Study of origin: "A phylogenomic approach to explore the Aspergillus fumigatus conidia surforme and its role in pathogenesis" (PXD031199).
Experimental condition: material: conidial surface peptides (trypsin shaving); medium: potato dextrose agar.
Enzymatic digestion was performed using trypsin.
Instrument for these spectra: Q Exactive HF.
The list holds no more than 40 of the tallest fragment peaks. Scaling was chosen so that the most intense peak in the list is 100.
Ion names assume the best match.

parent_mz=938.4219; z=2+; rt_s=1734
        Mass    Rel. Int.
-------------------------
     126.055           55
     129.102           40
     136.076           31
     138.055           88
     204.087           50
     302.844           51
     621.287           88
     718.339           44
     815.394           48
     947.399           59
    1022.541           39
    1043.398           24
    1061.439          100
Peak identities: b9 = 1061.439, y6 = 621.287, b8 = 947.399, y8 = 815.394, y7 = 718.339, immonium Y = 136.076
ID: TNRTEETDNPPPPYSAS
Estimated confidence: highly likely
Modified residues: none
Elemental formula: C78H118N22O32
Mass error: +0.5 ppm
Matched intensity: 52%
Cleavages seen: 4 of 16
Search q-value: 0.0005
Neutral mass: 1874.829 Da